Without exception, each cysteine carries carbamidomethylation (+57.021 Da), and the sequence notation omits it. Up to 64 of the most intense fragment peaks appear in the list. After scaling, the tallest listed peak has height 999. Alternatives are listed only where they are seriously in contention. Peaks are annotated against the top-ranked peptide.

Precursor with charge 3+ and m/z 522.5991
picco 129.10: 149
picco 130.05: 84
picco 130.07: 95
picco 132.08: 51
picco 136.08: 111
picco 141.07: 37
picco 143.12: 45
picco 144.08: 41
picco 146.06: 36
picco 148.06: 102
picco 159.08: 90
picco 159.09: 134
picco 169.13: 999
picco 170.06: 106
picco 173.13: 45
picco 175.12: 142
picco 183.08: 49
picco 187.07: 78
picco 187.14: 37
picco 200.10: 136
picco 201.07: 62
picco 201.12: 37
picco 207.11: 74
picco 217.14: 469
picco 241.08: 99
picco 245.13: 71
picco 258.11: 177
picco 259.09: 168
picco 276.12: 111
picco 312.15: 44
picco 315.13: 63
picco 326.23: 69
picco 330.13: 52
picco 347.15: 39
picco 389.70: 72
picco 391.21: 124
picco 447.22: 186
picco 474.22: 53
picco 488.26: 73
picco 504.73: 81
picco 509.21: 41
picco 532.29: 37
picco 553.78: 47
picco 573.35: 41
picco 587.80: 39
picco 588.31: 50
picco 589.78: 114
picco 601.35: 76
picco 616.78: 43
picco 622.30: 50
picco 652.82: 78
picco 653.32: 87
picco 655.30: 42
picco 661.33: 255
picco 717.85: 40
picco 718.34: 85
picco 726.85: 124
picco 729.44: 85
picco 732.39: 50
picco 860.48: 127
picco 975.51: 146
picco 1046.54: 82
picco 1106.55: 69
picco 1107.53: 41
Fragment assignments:
* 217.14 = a2
* 661.33 = y11^2+
* 258.11 = y2-18
* 259.09 = y2-17
* 726.85 = y12^2+
* 391.21 = internal-SFR
* 276.12 = y2
* 148.06 = y1
* 653.32 = y11-17^2+ isotope
* 718.34 = y12-17^2+
* 130.05 = y1-18
* 652.82 = y11-17^2+
* 488.26 = internal-SFRP
* 245.13 = b2
* 315.13 = internal-DAQ
* 330.13 = y3-17
* 732.39 = b6
* 717.85 = y12-18^2+
* 347.15 = y3
Suggested sequence: LMSFRPIKMDAQE (98%)
Modifications: none
Elemental formula: C68H112N18O20S2
Explained intensity: 34%
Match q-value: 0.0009
Observed mass: 1564.775 Da
Termini: one end was not made by the enzyme
Stretches of unproven order: S3-P6, I7-D10

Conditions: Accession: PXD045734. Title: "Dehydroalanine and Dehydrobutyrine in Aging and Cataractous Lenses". Species: Homo sapiens. The sample: material: lens fiber cells; extract: urea-insoluble fraction; lens region: cortex. Proteolytic enzyme: trypsin. Setup: Q Exactive, HCD.